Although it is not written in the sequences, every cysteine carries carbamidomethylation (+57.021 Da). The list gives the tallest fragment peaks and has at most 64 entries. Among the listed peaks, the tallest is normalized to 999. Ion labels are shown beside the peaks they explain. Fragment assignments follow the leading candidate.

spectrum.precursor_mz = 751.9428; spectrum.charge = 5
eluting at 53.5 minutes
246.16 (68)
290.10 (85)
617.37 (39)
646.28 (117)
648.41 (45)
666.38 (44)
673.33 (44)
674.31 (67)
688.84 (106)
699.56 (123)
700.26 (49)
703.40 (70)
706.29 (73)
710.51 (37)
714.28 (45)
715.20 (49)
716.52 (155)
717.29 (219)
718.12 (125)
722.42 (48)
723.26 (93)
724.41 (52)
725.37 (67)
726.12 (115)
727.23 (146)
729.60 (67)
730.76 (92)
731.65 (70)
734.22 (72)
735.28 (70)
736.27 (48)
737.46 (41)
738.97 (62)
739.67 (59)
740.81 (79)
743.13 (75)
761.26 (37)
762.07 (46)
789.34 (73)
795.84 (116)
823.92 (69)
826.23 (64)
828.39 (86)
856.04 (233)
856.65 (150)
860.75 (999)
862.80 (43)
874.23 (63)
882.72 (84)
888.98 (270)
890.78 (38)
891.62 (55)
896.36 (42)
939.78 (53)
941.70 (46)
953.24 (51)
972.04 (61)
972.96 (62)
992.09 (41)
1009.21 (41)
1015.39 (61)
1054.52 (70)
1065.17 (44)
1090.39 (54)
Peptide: unidentified
Measured neutral mass: 3754.678 Da

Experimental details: Conditions of this sample: material: liver. Peptides were generated by digestion with trypsin. Which fragmentation method? CID. Expect fragment mass errors of up to 0.5 m/z.